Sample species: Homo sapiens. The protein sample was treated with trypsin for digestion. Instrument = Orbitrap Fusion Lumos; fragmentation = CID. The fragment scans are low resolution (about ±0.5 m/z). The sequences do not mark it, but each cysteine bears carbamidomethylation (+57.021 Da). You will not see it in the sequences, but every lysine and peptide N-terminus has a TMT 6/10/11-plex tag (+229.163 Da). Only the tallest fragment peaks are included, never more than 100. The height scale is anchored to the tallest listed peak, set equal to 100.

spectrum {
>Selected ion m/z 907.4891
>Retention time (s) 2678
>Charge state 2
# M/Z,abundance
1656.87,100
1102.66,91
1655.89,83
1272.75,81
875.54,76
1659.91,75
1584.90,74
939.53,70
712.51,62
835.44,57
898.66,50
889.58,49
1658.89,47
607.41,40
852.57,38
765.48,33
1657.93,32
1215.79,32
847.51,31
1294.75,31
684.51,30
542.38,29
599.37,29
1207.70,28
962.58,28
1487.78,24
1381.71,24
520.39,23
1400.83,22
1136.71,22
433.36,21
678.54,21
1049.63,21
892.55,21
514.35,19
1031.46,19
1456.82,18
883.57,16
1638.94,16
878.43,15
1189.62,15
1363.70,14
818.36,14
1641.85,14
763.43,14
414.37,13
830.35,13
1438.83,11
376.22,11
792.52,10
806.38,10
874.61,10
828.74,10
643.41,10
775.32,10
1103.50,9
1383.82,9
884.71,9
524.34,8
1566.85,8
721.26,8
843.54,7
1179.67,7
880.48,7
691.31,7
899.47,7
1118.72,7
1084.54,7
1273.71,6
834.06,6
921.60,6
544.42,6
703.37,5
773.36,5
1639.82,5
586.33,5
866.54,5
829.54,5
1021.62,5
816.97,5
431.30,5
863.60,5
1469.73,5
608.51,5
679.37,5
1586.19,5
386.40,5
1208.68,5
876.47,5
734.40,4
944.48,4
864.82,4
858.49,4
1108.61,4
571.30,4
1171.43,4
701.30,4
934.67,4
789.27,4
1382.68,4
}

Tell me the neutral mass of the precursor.
The m/z less the proton mass (1.00728), all multiplied by 2, is 1812.964 Da.

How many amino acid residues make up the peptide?
14 amino acid residues.

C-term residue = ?
K, lysine.

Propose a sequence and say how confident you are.
PSQGLYSSSASSGK, firm

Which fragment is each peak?
376.22 = y1; 386.40 = a2; 414.37 = b2; 433.36 = y2; 514.35 = a3; 520.39 = y3; 524.34 = b3-H2O; 542.38 = b3; 599.37 = b4; 607.41 = y4; 678.54 = y5; 679.37 = y5 M+1; 684.51 = a5; 712.51 = b5; 765.48 = y6; 852.57 = y7; 858.49 = b6-NH3; 875.54 = b6; 876.47 = b6 M+1; 898.66 = prec-H2O(2+); 921.60 = y8-H2O; 934.67 = a7; 939.53 = y8; 944.48 = b7-H2O; 962.58 = b7; 1021.62 = a8; 1049.63 = b8; 1084.54 = y9-H2O; 1102.66 = y9; 1103.50 = y9 M+1; 1108.61 = a9; 1118.72 = b9-H2O; 1136.71 = b9; 1179.67 = a10; 1189.62 = b10-H2O; 1207.70 = b10; 1208.68 = b10 M+1; 1215.79 = y10; 1272.75 = y11; 1273.71 = y11 M+1; 1294.75 = b11; 1363.70 = b12-H2O; 1381.71 = b12; 1382.68 = b12 M+1; 1383.82 = y12-NH3; 1400.83 = y12; 1438.83 = b13; 1469.73 = y13-H2O; 1487.78 = y13

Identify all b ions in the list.
b2, b3, b4, b5, b6, b7, b8, b9, b10, b11, b12 and b13.